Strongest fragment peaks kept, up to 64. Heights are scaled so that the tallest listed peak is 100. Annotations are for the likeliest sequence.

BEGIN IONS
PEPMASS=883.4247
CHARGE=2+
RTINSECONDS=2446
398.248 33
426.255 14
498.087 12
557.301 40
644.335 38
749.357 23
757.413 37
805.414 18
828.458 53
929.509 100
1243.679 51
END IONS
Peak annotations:
557.301	y5
644.335	y6 +S
757.413	y7 +L
828.458	y8 +A
929.509	y9 +T
1243.679	y12 +SNL
Candidate sequences: {"DFEMSNLTALSPLDGR": "very likely"}
Modifications: none | Formula: C75H120N20O27S | Bonds covered: 6 of 15 | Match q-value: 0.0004 | Measured neutral mass: 1764.835 Da | Order not shown by the fragments: D1-M4, S5-L7, P12-R16

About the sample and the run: The sample under study is from Arabidopsis thaliana. Sample details: strain: Col-0; time: 2.5 weeks growth; medium: soil, 16 hour photoperiod. Enzymatic digestion was performed using trypsin. Mass spectrometer used: Q Exactive.